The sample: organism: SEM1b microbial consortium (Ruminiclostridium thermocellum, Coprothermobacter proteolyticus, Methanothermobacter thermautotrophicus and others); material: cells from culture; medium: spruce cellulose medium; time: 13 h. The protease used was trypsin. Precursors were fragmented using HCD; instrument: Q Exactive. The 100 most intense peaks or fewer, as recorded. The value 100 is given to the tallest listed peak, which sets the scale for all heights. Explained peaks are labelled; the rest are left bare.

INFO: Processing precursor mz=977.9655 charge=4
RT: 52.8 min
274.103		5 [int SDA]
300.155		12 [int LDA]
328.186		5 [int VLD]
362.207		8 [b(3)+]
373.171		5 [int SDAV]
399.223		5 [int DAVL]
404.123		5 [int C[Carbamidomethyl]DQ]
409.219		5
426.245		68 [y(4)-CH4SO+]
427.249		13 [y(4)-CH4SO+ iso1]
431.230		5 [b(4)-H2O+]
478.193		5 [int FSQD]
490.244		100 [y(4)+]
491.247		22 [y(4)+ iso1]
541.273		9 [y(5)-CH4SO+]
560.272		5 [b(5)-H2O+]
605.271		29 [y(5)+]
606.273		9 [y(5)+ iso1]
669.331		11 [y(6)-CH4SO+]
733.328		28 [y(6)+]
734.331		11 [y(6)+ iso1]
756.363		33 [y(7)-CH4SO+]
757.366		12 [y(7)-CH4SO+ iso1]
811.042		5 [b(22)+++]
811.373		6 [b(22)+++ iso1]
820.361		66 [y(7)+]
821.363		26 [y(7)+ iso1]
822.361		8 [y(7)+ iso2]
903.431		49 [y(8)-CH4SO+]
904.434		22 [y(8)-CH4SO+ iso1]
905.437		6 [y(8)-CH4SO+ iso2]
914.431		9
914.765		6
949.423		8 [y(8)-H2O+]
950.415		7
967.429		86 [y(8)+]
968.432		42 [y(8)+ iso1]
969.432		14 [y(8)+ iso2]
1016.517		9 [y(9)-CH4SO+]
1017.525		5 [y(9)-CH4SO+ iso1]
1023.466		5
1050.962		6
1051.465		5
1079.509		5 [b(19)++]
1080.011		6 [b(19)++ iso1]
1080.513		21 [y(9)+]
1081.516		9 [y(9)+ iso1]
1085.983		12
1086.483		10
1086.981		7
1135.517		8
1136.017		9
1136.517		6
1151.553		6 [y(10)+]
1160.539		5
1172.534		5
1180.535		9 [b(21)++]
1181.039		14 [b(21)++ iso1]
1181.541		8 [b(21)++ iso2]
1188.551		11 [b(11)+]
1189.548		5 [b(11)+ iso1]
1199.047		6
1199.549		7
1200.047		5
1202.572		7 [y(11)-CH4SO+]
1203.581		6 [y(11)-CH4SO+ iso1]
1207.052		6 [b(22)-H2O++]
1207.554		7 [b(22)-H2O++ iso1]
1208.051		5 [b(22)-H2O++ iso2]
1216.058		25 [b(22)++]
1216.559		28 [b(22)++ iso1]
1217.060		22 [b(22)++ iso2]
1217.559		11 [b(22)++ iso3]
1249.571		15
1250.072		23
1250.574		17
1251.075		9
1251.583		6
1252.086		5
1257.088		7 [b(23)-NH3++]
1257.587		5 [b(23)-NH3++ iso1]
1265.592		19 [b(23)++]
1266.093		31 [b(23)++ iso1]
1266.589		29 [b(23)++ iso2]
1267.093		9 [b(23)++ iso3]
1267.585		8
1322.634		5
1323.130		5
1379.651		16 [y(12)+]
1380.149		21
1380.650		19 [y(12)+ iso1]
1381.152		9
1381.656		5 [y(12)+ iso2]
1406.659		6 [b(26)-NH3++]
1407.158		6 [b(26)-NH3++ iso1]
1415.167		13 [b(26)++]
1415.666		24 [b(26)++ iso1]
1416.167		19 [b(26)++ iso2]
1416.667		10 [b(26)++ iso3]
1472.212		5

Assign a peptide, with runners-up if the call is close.
#1 LFTSESVTEGHPDKIC[Carbamidomethyl]DQISDAVLDAIFSQDPM[Oxidation]AR 0.99